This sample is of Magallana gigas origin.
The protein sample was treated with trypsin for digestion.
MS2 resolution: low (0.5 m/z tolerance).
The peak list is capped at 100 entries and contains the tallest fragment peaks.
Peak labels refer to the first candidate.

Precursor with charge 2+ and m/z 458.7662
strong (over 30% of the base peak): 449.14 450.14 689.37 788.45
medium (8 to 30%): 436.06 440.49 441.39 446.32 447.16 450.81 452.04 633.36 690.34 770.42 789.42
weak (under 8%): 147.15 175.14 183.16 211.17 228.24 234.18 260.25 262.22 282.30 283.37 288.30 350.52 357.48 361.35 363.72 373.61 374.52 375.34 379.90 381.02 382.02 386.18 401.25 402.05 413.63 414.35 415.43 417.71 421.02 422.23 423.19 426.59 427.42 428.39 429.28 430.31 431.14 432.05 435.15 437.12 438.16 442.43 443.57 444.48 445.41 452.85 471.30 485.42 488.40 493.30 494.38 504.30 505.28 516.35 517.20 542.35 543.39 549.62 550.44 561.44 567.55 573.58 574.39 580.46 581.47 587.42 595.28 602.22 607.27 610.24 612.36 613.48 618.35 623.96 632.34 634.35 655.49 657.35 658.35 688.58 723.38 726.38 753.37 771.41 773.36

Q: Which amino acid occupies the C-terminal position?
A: K = lysine.

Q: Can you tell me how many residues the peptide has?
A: 8 residues in total.

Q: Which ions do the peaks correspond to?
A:
- y1 +K, 147.15
- y2 +L, 260.25
- y3 +W, 446.32
- y5 +GD, 618.35
- y6 +A, 689.37
- y7 +V, 788.45
- b2 +KV, 228.24
- b5 +AGD, 471.30
- b6 +W, 657.35
- b7 +L, 770.42
- b2-NH3, 211.17
- b7-NH3, 753.37
- p-H2O++, 450.14
- b6 M+1, 658.35
- y6 M+1, 690.34
- y7 M+1, 789.42

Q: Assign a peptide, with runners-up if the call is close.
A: KVAGDWLK
Chance of being right: 99%

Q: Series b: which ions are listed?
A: b2, b5, b6 and b7.

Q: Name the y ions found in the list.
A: y1, y2, y3, y5, y6 and y7.

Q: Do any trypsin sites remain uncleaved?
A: Cleavage was missed after K1, for a total of 1.

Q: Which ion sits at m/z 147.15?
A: You are looking at y1 at m/z 147.15, which corresponds to the last residue (K), charge 1+.